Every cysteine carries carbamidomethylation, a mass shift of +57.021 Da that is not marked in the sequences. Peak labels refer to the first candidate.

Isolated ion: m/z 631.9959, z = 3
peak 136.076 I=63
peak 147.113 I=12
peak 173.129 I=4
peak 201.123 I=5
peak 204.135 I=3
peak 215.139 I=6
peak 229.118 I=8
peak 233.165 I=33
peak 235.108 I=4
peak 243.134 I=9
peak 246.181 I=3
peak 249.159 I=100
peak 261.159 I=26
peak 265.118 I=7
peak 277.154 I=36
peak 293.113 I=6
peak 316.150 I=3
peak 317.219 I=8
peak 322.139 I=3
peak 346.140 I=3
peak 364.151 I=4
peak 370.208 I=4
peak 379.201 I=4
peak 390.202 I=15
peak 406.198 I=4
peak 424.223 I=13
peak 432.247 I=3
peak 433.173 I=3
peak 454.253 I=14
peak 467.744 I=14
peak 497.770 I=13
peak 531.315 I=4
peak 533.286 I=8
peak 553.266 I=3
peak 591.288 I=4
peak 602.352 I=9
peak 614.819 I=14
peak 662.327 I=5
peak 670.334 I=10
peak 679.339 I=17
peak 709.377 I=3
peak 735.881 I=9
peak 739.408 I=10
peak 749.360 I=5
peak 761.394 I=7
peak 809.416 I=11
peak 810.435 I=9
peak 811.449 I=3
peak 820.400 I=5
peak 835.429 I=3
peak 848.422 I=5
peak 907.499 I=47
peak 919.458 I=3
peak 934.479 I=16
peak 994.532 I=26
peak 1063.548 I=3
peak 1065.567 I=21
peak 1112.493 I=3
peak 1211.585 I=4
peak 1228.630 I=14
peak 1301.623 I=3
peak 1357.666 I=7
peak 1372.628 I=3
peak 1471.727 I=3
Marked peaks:
y1 +K 147.11
y2 +V 246.18
y3 +A 317.22
y4 +D 432.25
y5 +V 531.32
y6 +A 602.35
y7 +H 739.41
y7 2+ 370.21
y9 +PA 907.50
y9 2+ 454.25
y10 +S 994.53
y10 2+ 497.77
y11 +A 1065.57
y11 2+ 533.29
y12 +Y 1228.63
y12 2+ 614.82
y13 +E 1357.67
y13 2+ 679.34
y14 2+ +L 735.88
y15 2+ +F 809.42
b2 +YI 277.15
b3 +F 424.22
y13-H2O 2+ 670.33
a2 249.16
internal LE-CO 215.14
internal IF-CO 233.17
internal YA 235.11
internal LE 243.13
internal IF 261.16
internal EY-CO 265.12
internal EY 293.11
internal YAS 322.14
internal EYA-H2O 346.14
internal EYA 364.15
internal FLE 390.20
internal LEY 406.20
internal FLEY 553.27
internal PAHAVD 591.29
Y immonium 136.08
Proposed peptides:
  YIFLEYASPAHAVDAVK (prob. 0.99)
Calculated mass: 1892.9672 Da | Mass error: -0.7 ppm | Bond coverage: 14 of 16 | Protein's organism: Homo sapiens | Residues whose order the peaks leave open: Y1-I2, P9-A10

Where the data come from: Sampled organism(s): Homo sapiens. Experimental condition: run type: fraction series; strain: Hep3B; material: cells; health: hepatocellular carcinoma; method: Q Exactive, data-dependent LC-MS/MS; fraction: fraction 12. Ions fragmented via HCD.